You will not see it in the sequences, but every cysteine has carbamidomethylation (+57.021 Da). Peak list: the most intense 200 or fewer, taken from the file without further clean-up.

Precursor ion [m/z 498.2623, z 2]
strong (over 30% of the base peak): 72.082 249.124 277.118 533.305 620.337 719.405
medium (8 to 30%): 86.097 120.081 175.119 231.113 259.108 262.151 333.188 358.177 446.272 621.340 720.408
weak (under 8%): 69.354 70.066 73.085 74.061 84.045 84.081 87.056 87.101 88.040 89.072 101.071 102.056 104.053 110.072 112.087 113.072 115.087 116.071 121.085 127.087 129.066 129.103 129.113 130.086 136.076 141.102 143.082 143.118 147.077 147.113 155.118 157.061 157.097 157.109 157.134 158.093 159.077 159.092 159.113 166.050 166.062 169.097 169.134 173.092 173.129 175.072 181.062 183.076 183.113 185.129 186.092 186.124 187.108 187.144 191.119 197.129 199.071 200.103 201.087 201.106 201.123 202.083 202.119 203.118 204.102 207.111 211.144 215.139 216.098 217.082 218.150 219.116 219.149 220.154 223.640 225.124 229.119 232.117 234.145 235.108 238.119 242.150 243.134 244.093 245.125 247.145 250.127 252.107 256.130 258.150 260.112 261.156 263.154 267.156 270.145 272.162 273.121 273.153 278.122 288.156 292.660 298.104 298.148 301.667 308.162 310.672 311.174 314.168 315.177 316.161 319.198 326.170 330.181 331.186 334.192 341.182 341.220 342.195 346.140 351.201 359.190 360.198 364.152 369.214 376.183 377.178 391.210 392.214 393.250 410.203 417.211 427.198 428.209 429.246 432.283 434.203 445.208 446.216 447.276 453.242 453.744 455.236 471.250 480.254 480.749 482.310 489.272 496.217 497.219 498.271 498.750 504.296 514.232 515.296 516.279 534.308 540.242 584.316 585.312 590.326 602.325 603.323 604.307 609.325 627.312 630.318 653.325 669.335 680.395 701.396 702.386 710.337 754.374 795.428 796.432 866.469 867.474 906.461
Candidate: EFVSSLASR
Assignment confidence: secure, 99%
Molecular formula: C43H70N12O15 | Calculated mass: 994.5084 Da | Precursor error: +1.7 ppm | Bonds covered: 8 of 8 | From protein: Probable ATP-binding protein YbiT (GPY51_00710, A0A6L9JII4) | Location: 496-504 | Measured neutral mass: 994.510 Da
Peaks accounted for: 175.119 y1 +R, 262.151 y2 +S, 333.188 y3 +A, 446.272 y4 +L, 223.640 y4^2+, 533.305 y5 +S, 267.156 y5^2+, 620.337 y6 +S, 310.672 y6^2+, 719.405 y7 +V, 866.469 y8 +F, 277.118 b2 +EF, 376.183 b3 +V, 157.109 y1-H2O, 158.093 y1-NH3, 245.125 y2-NH3, 315.177 y3-H2O, 316.161 y3-NH3, 429.246 y4-NH3, 515.296 y5-H2O, 516.279 y5-NH3, 258.150 y5-H2O^2+, 602.325 y6-H2O, 301.667 y6-H2O^2+, 701.396 y7-H2O, 351.201 y7-H2O^2+, 259.108 b2-H2O, 358.177 b3-H2O, 445.208 b4-H2O, 102.056 a1, 249.124 a2, 147.077 internal SS-CO, 157.061 internal SS-H2O, 157.134 internal LA-CO, 159.077 internal AS, 159.113 internal VS-CO, 169.097 internal VS-H2O, 173.129 internal SL-CO, 175.072 internal SS, 183.113 internal SL-H2O, 185.129 internal LA, 187.108 internal VS, 201.123 internal SL, 219.149 internal FV-CO, 247.145 internal FV, 270.145 internal SSL-H2O, 272.162 internal SLA, 288.156 internal SSL, 359.190 internal SSLA, 72.082 imm. V, 84.045 imm. E-H2O, 86.097 imm. L/I, 112.087 imm. R-NH3, 120.081 imm. F, 129.113 imm. R, 73.085 imm. V iso1, 87.101 imm. L/I iso1, 121.085 imm. F iso1, 220.154 internal FV-CO iso1, 250.127 a2 iso1, 260.112 b2-H2O iso1, 263.154 y2 iso1, 278.122 b2 iso1, 311.174 y6^2+ iso1, 334.192 y3 iso1, 360.198 internal SSLA iso1, 446.216 b4-H2O iso1, 447.276 y4 iso1, 534.308 y5 iso1, 603.323 y6-H2O iso1, 621.340 y6 iso1, 720.408 y7 iso1, 867.474 y8 iso1
Probable second peptide in the scan: ELTLYDSR, charge 2, m/z 498.75; its peaks: 243.134 b2, 377.178 y3, 540.242 y4, 653.325 y5, 754.374 y6

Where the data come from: The analysed material came from Photorhabdus laumondii. Peptides were generated by digestion with trypsin. Tandem mass spectra were obtained on Q Exactive.